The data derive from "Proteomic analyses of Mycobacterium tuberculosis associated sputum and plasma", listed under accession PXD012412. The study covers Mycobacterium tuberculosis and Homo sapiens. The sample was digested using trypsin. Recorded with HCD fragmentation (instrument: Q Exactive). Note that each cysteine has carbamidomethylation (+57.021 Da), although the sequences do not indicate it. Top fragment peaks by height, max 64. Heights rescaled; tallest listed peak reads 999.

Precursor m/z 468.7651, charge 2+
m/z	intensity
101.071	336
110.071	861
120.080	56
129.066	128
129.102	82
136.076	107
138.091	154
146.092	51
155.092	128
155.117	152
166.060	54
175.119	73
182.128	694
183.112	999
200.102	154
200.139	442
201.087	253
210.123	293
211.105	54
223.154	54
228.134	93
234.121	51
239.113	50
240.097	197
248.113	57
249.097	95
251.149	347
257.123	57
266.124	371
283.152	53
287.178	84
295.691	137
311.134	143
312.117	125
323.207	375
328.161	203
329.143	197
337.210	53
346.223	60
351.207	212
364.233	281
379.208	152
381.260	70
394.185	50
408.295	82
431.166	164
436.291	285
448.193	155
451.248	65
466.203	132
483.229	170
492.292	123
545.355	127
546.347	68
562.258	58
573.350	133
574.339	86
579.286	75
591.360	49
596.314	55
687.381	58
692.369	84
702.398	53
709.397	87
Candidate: QVLLHQQA (99%)
Mods: none | Formula: C41H69N13O12 | Mass error: -3.4 ppm | Share of listed intensity explained: 58% | Taxon: Homo sapiens | Cleavage: one end was not made by the enzyme | Order not shown by the fragments: Q1-V2, Q6-A8
Ions assigned:
y4	483.229
y5	596.314
y6	709.397
b2	228.134
b5	591.360
y2-H2O	200.102
y2-NH3	201.087
y3-H2O	328.161
y3-NH3	329.143
y4-NH3	466.203
y5-NH3	579.286
y6-NH3	692.369
b2-H2O	210.123
b2-NH3	211.105
b3-H2O	323.207
b4-H2O	436.291
b5-H2O	573.350
b5-NH3	574.339
b5-H2O++	287.178
b6-NH3	702.398
b6-H2O++	351.207
a1	101.071
a2	200.139
LH-CO internal	223.154
LH internal	251.149
QQ internal	257.123
HQ internal	266.124
LLH internal	364.233
LHQ internal	379.208
HQQ internal	394.185
LLHQ internal	492.292
immonium H	110.071